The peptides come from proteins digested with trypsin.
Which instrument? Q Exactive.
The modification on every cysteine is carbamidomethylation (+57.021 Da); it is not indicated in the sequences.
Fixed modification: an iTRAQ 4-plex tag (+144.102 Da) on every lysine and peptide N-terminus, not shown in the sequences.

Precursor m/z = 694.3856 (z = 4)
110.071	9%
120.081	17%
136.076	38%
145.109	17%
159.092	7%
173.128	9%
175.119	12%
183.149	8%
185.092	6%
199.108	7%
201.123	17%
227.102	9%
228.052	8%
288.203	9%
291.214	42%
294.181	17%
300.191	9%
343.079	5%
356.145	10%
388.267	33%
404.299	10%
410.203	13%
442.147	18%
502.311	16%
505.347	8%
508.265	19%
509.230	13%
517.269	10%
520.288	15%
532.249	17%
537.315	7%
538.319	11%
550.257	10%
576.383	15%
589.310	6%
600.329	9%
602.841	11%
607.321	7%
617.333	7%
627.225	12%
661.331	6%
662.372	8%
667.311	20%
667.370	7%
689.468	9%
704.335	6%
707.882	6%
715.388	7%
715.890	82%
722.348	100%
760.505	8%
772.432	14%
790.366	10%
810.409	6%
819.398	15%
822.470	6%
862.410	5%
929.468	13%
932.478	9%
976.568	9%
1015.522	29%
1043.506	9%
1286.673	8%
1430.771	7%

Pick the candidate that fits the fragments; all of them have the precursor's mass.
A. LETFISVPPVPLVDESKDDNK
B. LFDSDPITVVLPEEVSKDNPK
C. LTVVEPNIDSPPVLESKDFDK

Pick B, LFDSDPITVVLPEEVSKDNPK. Compare the matched b and y ions: 2 for A, 16 for B and 1 for C.

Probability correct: 0.99
Matched peaks:
ion	m/z
b5	722.348
y10++	715.890
y1	291.214
y2	388.267
b8-H2O	1015.522
int. TV	201.123
immonium F	120.081
whole tag	145.109
y3	502.311
b3	520.288
b6	819.398
y11++	772.432
y7++	538.319
y8++	602.841
int. PEE	356.145
b7	932.478
y6	976.568
int. PE	227.102
int. TVV	300.191
int. TV-CO	173.128
b4	607.321
y9++	667.370
y4	617.333
int. PE-CO	199.108
y10	1430.771
b5-H2O	704.335
b4-H2O	589.310